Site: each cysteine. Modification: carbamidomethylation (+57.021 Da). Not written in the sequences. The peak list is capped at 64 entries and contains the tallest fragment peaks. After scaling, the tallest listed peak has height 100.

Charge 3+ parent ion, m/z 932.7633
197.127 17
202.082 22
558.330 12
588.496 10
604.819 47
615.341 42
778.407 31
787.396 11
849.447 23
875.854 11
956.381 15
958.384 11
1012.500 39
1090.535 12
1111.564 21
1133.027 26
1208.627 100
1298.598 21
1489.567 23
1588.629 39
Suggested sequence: SNSGWTSTDHTGEEVPVYAYGPGKEK (good)
Modifications: none | Calculated monoisotopic mass: 2795.2675 Da | Matched intensity: 83% | Backbone bonds with an ion: 10 of 25 | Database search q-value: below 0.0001 | Taxon: Bacillus atrophaeus | Stretches of unproven order: S1-N2, S3-W5, T6-E14, P22-K26
Peak labels: {"int. VP": 197.127, "b2": 202.082, "y5": 558.330, "y11²⁺": 604.819, "y6": 615.341, "y7": 778.407, "y8": 849.447, "y9": 1012.500, "y10": 1111.564, "y21²⁺": 1133.027, "y11": 1208.627, "b14": 1489.567, "b15": 1588.629}

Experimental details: Sample species: Bacillus atrophaeus ATCC 9372. Conditions of this sample: strain: ATCC 9372; material: spores; extract: SDS-PAGE single band, trypsin digest. Cleaved with trypsin. Mass spectrometer: Q Exactive HF.